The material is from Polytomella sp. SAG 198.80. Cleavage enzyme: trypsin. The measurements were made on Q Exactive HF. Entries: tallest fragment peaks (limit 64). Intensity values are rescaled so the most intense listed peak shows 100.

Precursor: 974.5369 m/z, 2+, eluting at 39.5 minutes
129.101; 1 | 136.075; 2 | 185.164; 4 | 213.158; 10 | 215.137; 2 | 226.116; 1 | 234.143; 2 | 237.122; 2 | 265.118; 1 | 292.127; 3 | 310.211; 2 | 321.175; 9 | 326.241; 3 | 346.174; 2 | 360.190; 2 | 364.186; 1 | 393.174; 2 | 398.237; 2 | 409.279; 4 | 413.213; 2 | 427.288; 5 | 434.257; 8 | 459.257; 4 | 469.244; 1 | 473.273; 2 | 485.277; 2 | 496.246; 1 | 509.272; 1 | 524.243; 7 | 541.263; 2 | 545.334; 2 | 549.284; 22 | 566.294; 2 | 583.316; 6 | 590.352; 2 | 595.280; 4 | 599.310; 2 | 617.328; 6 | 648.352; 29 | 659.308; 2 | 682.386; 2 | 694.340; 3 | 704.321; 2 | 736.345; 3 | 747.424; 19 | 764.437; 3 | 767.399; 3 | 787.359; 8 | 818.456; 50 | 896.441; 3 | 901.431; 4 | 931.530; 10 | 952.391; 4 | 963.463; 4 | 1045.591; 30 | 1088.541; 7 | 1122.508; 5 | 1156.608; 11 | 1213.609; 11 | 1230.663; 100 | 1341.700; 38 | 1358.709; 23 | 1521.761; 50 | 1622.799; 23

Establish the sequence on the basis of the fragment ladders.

Precursor m/z = 974.5369, charge = 2+, neutral mass = 1947.059 Da.

y ladder as read from the C-terminus, with water plus a proton (19.018) as the base:
y2 234.143: +215.125 = a gap that fits K + S (order open)
y3 321.175: +87.032 = S
y4 434.257: +113.082 = L/I
y5 549.284: +115.027 = D
y6 648.352: +99.068 = V
y7 747.424: +99.072 = V
y8 818.456: +71.032 = A
y9 931.530: +113.074 = L/I
y10 1045.591: +114.061 = N
y12 1230.663: +185.072 = a gap that fits A + N, or G + Q (order open)
y13 1358.709: +128.046 = Q
Subtract the last y ion from the whole peptide (MH+): 589.36 = an unresolved gap

b ions, from the N-terminus, starting at a proton (1.007):
b2 213.158: +212.151 = a gap that fits L/I + V (order open)
b3 326.241: +113.083 = L/I
b4 427.288: +101.047 = T
b5 590.352: +163.064 = Y

The steps fix <212.151>LTYQ<185.072>NLAVVDLS<215.125>, where a mass stands for residues that they leave open. Any L could be I.

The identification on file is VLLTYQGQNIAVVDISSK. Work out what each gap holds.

212.151 = VL (calculated 212.152)
185.072 = GQ (calculated 185.080)
215.125 = SK (calculated 215.127)
Calculated mass 1947.068 Da; observed 1947.059 Da.

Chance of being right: 99%
Peak labels:
ion	m/z
y2 +SK	234.143
y3 +S	321.175
y4 +I	434.257
y5 +D	549.284
y6 +V	648.352
y7 +V	747.424
y8 +A	818.456
y9 +I	931.530
y10 +N	1045.591
y12 +GQ	1230.663
y13 +Q	1358.709
b2 +VL	213.158
b3 +L	326.241
b4 +T	427.288
b5 +Y	590.352
y1-H2O	129.101
y11-NH3	1156.608
y13-NH3	1341.700
b4-H2O	409.279
a2	185.164
internal LT	215.137
internal TY-CO	237.122
internal TY	265.118
internal YQ	292.127
internal TYQ	393.174
internal NIAV	398.237
internal GQNI	413.213
imm Y	136.075